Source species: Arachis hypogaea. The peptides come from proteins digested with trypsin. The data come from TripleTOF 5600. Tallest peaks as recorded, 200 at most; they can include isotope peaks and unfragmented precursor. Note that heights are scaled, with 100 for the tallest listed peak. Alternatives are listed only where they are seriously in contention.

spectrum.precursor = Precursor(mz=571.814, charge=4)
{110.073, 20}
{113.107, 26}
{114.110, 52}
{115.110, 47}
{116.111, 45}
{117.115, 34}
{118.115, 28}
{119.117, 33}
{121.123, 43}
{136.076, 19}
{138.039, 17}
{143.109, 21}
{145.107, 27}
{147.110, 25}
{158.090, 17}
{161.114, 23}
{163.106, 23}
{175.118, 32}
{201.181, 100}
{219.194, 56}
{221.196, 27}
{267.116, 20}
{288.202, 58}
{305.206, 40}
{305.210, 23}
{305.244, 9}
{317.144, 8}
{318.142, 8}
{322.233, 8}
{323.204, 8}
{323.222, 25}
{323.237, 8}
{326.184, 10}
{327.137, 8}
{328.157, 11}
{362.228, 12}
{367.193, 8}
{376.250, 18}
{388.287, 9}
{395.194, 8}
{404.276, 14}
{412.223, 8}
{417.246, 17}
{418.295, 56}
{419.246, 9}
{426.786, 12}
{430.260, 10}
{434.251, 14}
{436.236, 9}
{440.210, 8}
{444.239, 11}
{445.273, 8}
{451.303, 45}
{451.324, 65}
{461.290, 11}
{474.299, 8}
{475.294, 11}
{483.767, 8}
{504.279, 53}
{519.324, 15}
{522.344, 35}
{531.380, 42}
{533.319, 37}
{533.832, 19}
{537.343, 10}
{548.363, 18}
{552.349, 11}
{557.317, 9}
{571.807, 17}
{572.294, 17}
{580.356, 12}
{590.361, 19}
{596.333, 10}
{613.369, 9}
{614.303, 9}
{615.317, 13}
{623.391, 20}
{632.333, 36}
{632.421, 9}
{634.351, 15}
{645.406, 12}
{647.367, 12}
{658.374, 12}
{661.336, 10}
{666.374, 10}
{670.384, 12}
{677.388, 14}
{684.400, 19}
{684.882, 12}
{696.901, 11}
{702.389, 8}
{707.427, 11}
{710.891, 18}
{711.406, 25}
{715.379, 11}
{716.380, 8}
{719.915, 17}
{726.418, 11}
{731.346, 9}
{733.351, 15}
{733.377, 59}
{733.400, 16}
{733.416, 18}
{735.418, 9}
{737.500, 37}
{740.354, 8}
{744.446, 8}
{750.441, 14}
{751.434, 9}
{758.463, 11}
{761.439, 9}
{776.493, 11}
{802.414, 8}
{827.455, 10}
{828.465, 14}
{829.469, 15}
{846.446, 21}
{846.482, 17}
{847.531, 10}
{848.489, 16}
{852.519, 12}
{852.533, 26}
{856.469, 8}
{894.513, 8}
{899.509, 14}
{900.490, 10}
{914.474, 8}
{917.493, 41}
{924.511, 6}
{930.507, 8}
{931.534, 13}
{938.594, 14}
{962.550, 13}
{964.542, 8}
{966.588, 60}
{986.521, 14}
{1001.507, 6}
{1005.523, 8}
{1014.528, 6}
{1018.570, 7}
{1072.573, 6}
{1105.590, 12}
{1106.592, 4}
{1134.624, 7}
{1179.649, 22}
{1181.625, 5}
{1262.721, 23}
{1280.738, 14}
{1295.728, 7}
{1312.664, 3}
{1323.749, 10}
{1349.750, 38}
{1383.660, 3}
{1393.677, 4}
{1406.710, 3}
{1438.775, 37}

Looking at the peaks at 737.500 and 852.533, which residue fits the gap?
For a gap of 115.033, the match is asparagine (N) with deamidation, with residue mass 115.027.

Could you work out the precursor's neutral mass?
With 1.00728 as the proton mass, (m/z − 1.00728) × 4 = 2283.227 Da.

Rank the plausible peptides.
  [+304.2054]-K[+304.2054]N[+0.9840]NVNTSALTQSEIR (prob. 0.90)
  [+304.2054]-K[+304.2054]NN[+0.9840]VNTSALTQSEIR (prob. 0.05)

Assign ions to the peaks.
m/z 966.588: b3
m/z 733.377: y6
m/z 288.202: y2
m/z 504.279: y4
m/z 114.110: tag reporter
m/z 115.110: tag reporter
m/z 116.111: tag reporter
m/z 121.123: tag reporter
m/z 917.493: y8
m/z 1349.750: b7-H2O
m/z 737.500: b1
m/z 1438.775: b8
m/z 533.319: b4^2
m/z 632.333: y5
m/z 117.115: tag reporter
m/z 119.117: tag reporter
m/z 175.118: y1
m/z 118.115: tag reporter
m/z 852.533: b2
m/z 113.107: tag reporter
m/z 711.406: b8-NH3^2
m/z 305.210: tag ion
m/z 1262.721: b6-H2O
m/z 1179.649: b5
m/z 590.361: b5^2
m/z 684.400: b7^2
m/z 710.891: b8-H2O^2
m/z 158.090: y1-NH3
m/z 846.482: y7
m/z 719.915: b8^2
m/z 417.246: y3
m/z 829.469: y7-NH3
m/z 986.521: y9-H2O
m/z 899.509: y8-H2O
m/z 938.594: a3
m/z 1280.738: b6
m/z 828.465: y7-H2O
m/z 615.317: y5-NH3
m/z 426.786: b2^2
m/z 1105.590: y10
m/z 715.379: y6-H2O
m/z 475.294: b3-NH3^2
m/z 328.157: internal NVN
m/z 900.490: y8-NH3
m/z 614.303: y5-H2O
m/z 716.380: y6-H2O 13C
m/z 367.193: y6^2
m/z 317.144: internal TQS
m/z 1106.592: y10 13C

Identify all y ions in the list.
y1, y2, y3, y4, y5, y6, y7, y8 and y10.